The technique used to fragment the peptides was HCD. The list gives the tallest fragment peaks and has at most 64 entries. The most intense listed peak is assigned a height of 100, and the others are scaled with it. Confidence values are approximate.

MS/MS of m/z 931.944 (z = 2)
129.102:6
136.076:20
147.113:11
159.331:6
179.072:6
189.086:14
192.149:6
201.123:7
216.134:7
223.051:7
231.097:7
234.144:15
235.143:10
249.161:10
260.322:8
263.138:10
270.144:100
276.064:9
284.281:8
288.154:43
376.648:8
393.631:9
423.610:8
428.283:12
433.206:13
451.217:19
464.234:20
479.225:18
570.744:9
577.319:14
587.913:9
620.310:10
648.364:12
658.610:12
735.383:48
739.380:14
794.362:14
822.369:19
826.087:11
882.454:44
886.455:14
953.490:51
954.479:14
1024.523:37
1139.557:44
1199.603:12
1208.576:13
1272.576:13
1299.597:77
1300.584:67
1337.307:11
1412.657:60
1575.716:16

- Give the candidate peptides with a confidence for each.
  STVYLC(cam)DAAFSALTESK [high, 99%]

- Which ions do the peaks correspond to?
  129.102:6 y(1)-H2O
136.076:20 immonium Y
147.113:11 y(1)
159.331:6 ?
179.072:6 ?
189.086:14 b(2)
192.149:6 ?
201.123:7 int. TV
216.134:7 y(2)-H2O
223.051:7 ?
231.097:7 int. TE
234.144:15 y(2)
235.143:10 int. VY-CO
249.161:10 ?
260.322:8 ?
263.138:10 int. VY
270.144:100 b(3)-H2O
276.064:9 int. C(cam)D
284.281:8 ?
288.154:43 b(3)
376.648:8 ?
393.631:9 ?
423.610:8 ?
428.283:12 ?
433.206:13 b(4)-H2O
451.217:19 b(4)
464.234:20 y(4)
479.225:18 ?
570.744:9 ?
577.319:14 y(5)
587.913:9 ?
620.310:10 ?
648.364:12 y(6)
658.610:12 ?
735.383:48 y(7)
739.380:14 ?
794.362:14 ?
822.369:19 ?
826.087:11 ?
882.454:44 y(8)
886.455:14 ?
953.490:51 y(9)
954.479:14 ?
1024.523:37 y(10)
1139.557:44 y(11)
1199.603:12 ?
1208.576:13 ?
1272.576:13 ?
1299.597:77 y(12)
1300.584:67 ?
1337.307:11 ?
1412.657:60 y(13)
1575.716:16 y(14)